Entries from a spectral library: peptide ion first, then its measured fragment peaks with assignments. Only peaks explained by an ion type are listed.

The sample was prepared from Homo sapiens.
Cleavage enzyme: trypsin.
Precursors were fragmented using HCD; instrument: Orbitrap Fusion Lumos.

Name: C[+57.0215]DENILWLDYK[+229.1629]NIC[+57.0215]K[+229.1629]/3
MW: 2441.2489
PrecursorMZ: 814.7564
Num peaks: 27
133.043 153 a1
159.091 112 imm W
230.170 650 cleaved tag
244.093 94 internal EN
245.077 85 internal DE
276.065 480 b2
300.171 87 internal LW
359.119 82 internal DEN
376.277 234 y1
405.108 365 b3
501.143 116 b4-H2O
502.125 146 b4-NH3
519.150 342 b4
536.308 410 y2
560.851 109 y5 2+
615.212 165 b5-NH3
632.236 192 b5
642.382 912 y6 2+
649.393 145 y3
699.895 500 y7 2+
756.438 804 y8 2+
763.432 201 y4
840.965 96 y9-NH3 2+
849.477 999 y9 2+
906.018 960 y10 2+
962.556 159 y11 2+
1019.574 97 y12 2+
Certainty: very strong, 99%